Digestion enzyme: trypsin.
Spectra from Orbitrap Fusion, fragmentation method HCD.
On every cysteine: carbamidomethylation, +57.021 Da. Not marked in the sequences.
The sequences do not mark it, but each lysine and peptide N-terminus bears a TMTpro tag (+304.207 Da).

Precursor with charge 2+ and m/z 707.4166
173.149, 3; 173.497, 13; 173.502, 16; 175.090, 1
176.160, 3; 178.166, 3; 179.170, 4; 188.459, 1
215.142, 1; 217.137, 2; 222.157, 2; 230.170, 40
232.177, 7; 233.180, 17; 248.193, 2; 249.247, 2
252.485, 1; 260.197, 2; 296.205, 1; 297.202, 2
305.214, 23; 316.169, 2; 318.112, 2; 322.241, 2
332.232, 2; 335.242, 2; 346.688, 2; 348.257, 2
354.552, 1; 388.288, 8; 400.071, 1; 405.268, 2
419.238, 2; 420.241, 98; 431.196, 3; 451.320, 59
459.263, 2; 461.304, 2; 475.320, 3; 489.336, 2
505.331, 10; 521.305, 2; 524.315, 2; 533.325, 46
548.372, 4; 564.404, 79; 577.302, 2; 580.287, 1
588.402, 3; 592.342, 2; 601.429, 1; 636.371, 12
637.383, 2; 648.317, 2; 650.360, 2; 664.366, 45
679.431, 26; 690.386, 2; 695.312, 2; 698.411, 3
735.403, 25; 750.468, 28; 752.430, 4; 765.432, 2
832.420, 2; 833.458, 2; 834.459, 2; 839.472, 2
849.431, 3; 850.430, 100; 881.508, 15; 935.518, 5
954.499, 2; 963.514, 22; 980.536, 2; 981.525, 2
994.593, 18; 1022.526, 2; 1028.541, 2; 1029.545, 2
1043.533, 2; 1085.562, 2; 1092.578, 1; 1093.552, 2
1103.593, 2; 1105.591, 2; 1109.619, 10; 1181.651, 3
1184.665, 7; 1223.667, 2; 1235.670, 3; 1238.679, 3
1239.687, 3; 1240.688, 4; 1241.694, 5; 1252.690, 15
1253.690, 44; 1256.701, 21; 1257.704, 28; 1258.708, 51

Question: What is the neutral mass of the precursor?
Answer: It comes to 1412.819 Da, via (m/z − 1.00728) × 2.

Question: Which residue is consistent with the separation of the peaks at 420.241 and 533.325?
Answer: The step is 113.084; leucine or isoleucine (L/I) has residue mass 113.084 and matches it.

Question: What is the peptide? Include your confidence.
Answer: DLMADLK [secure]

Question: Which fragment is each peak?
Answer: 451.320 [y1], 564.404 [y2], 679.431 [y3], 750.468 [y4], 881.508 [y5], 994.593 [y6], 420.241 [b1], 533.325 [b2], 664.366 [b3], 735.403 [b4], 850.430 [b5], 963.514 [b6], 832.420 [b5-H2O], 505.331 [a2], 636.371 [a3], 935.518 [a6], 698.411 [p-H2O 2+], 316.169 [int. LMA], 318.112 [int. MAD], 431.196 [int. LMAD], 305.214 [whole tag]

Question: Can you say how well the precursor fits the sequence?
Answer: We calculate m/z 707.4170, so the error is -0.6 ppm.

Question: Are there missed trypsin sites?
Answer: There are none.

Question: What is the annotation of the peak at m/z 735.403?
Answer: mz=735.403; ion=b4; description=the first 4 residues (DLMA), charge 1+